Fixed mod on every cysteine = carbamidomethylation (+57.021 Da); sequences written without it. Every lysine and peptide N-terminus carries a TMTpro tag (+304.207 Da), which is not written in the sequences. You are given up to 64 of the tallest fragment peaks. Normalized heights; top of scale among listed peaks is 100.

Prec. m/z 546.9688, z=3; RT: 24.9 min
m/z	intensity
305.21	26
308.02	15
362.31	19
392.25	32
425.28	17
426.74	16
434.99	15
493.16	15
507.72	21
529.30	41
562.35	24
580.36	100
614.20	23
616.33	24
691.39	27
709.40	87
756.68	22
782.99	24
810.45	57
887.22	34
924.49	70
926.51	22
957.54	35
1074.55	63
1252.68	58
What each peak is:
305.21	intact tag
392.25	b1
529.30	b2
562.35	y2-H2O
580.36	y2
616.33	b3
691.39	y3-H2O
709.40	y3
810.45	y4
924.49	y5
Possible sequences:
1. SHSVNTEEK - 99%
Modified residues: only the fixed ones
Bond coverage: 7 of 8
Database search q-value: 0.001
From protein: Msx2-interacting protein (SPEN, Q96T58)
Taxon: Homo sapiens
Observed mass: 1637.885 Da

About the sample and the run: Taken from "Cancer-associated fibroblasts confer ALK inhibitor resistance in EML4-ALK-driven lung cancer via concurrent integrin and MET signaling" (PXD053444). The sample was taken from Homo sapiens. Urea lysis, reduction/alkylation, Lys-C digestion, TMTpro 16-plex labelling, pooling, high-pH reversed-phase fractionation into 24 concatenated fractions; nanoLC C18 120-min gradient, Q Exactive HF-X, top-20 DDA. The sample: run type: fraction series; extract: whole proteome (no phospho-enrichment); tmt channels: vehicle (DMSO) or ALK inhibitor (AL1), monoculture or coculture with fibroblasts, 4 replicates each; fraction: 09.